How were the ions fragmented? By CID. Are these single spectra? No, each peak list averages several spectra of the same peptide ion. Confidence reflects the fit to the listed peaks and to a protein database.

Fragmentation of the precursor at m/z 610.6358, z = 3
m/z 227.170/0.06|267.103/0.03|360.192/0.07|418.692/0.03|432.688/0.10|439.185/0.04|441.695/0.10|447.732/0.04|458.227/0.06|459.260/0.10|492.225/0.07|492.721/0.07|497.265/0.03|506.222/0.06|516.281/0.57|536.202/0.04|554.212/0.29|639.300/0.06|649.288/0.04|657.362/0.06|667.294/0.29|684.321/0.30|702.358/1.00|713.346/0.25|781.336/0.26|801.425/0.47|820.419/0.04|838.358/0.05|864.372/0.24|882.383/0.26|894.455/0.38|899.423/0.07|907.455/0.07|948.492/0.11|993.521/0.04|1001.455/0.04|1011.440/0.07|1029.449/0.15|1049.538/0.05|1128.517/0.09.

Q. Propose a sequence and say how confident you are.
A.
1) HETADINTFVWGVANR | 99%

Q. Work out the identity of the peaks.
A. 267.103 b(2); 360.192 y(3); 432.688 b(8)-H2O^2; 439.185 b(4); 441.695 b(8)^2; 459.260 y(4); 506.222 b(9)-H2O^2; 516.281 y(5); 536.202 b(5)-H2O; 554.212 b(5); 639.300 a(6); 649.288 b(6)-H2O; 667.294 b(6); 702.358 y(6); 781.336 b(7); 801.425 y(7); 864.372 b(8)-H2O; 882.383 b(8); 948.492 y(8); 1001.455 a(9); 1011.440 b(9)-H2O; 1029.449 b(9); 1049.538 y(9); 1128.517 b(10)

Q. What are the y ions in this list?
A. y3, y4, y5, y6, y7, y8 and y9.

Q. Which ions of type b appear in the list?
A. b2, b4, b5, b6, b7, b8, b9 and b10.

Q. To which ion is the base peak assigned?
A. m/z 702.358, ion y(6), the last 6 residues (WGVANR), charge 1+.

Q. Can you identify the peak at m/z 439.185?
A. Identity of m/z 439.185: b(4) - the first 4 residues (HETA), charge 1+.